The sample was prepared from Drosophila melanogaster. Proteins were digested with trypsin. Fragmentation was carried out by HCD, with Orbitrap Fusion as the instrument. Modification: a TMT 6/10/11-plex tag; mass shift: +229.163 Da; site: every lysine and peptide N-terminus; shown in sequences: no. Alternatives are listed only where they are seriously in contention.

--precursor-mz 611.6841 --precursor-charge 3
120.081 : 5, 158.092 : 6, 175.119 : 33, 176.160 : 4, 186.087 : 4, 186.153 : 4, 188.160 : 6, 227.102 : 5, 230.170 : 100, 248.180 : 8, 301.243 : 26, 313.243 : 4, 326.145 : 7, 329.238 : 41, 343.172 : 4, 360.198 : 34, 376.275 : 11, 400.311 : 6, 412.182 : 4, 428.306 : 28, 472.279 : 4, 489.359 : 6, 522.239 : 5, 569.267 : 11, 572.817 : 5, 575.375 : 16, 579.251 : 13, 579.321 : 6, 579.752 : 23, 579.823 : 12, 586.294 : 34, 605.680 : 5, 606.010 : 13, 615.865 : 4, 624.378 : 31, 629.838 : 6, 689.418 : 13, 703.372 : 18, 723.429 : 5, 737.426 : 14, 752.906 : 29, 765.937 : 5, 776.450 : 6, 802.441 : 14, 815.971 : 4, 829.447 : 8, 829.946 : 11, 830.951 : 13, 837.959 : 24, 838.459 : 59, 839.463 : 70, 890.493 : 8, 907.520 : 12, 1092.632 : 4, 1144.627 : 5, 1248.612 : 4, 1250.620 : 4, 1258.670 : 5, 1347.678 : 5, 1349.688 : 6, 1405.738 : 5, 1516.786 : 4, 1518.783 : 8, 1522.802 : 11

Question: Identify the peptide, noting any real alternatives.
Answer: VVFNSNKPEGQR [99%]

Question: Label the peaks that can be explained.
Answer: 230.170: tag ion; 329.238: b1; 360.198: y3; 586.294: y5; 175.119: y1; 624.378: b7^2+; 752.906: y11^2+; 428.306: b2; 301.243: a1; 703.372: y10^2+; 575.375: b3; 737.426: b9^2+; 689.418: b4; 606.010: precursor-17^3+; 569.267: y5-17; 890.493: b6; 776.450: b5; 629.838: y9^2+; 400.311: a2; 158.092: y1-17; 1258.670: y9; 605.680: precursor-18^3+; 572.817: y8^2+; 227.102: PE internal; 1405.738: y10; 120.081: F immonium; 765.937: b10^2+; 1144.627: y8; 472.279: y6^2+; 412.182: PEGQ internal; 186.087: GQ internal; 343.172: y3-17; 615.865: b7-17^2+

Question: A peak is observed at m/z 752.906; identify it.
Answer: What appears at m/z 752.906 is y11^2+, namely the last 11 residues (VFNSNKPEGQR), charge 2+.

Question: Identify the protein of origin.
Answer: 5'-nucleotidase (NT5E-2, Q8SZY4), residues 469 to 480.

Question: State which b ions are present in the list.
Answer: b1, b2, b3, b4, b5, b6, b7, b9 and b10.

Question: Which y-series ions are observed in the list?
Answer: y1, y3, y5, y6, y8, y9, y10 and y11.